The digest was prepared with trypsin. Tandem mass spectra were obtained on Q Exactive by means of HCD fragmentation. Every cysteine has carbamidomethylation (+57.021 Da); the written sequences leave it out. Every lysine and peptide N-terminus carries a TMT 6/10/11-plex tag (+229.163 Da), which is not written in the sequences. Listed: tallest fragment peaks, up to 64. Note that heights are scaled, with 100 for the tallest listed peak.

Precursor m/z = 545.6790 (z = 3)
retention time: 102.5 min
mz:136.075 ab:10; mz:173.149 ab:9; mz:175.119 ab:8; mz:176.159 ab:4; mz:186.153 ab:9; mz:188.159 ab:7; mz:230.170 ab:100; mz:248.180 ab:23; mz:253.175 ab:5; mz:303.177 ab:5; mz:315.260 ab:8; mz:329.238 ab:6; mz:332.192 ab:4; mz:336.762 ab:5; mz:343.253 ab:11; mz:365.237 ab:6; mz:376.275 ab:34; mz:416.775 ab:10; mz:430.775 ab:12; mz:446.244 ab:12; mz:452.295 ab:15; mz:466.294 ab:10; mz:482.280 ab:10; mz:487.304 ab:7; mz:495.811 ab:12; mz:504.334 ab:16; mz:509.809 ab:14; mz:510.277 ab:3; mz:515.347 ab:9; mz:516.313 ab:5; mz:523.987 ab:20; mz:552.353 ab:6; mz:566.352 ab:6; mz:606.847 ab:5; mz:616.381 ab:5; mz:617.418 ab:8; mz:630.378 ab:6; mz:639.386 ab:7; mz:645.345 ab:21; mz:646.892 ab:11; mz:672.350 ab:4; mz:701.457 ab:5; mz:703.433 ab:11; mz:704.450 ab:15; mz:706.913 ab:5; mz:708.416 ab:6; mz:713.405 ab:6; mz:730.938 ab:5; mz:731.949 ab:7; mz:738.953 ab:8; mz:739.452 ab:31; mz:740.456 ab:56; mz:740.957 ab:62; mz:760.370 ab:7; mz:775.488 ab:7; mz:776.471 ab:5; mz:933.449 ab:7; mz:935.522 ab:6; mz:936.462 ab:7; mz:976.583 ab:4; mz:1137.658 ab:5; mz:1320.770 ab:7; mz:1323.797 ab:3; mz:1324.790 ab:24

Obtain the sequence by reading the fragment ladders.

The precursor at m/z 545.6790 with charge 3+ has a neutral mass of 1634.015 Da.

The y series is read from the C-terminus and starts from water plus a proton (19.018):
y1 376.275: +357.257 = K(+229.16)
y2 504.334: +128.059 = Q
y3 617.418: +113.084 = L/I
y4 704.450: +87.032 = S
y5 775.488: +71.038 = A
y6 935.522: +160.034 = C(+57.02)
Last y ion to MH+: 699.50 = a gap that fits K(+229.16) + L/I, after taking off the terminal +229.16 (order open)

Reading, N- to C-terminus: (699.50 Da)CASLQK (unresolved stretches are given as masses). Leu and Ile weigh the same, so both are written L.

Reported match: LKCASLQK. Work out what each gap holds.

[+229.1629]-LK[+229.1629] accounts for the 699.50 gap (calc. 699.505).
Its calculated mass is 1634.016 Da, and the precursor gives 1634.015.

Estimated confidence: 99%
Peak labels: 376.275 [y1]; 504.334 [y2]; 617.418 [y3]; 704.450 [y4]; 775.488 [y5]; 935.522 [y6]; 646.892 [y7++]; 343.253 [b1]; 430.775 [b3++]; 466.294 [b4++]; 509.809 [b5++]; 566.352 [b6++]; 630.378 [b7++]; 487.304 [y2-NH3]; 315.260 [a1]; 230.170 [tag ion]